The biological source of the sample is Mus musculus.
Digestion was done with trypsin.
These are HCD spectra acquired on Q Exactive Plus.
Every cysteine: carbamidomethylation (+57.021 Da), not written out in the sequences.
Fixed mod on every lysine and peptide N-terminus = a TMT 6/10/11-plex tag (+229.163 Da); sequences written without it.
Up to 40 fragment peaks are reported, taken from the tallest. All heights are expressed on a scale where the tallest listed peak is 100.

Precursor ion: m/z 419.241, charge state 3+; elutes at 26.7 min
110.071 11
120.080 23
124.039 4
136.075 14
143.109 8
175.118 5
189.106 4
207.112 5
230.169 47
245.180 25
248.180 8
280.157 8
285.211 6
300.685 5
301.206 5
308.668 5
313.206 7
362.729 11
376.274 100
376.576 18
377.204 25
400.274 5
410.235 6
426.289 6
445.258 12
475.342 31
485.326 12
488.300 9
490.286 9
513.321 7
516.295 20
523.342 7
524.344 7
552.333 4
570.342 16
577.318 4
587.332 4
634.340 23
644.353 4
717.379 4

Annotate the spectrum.
376.274 (y1+ +K), 475.342 (y2+ +V), 377.204 (b1+ +M[Oxidation]), 490.286 (b2+ +L), 577.318 (b3+ +S), 634.340 (b4+ +G), 426.289 (b2-CH4SO+), 513.321 (b3-CH4SO+), 570.342 (b4-CH4SO+), 717.379 (b5-CH4SO+), 230.169 (intact tag)

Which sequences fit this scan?
M[Oxidation]LSGM[Oxidation]VK (prob. 0.99)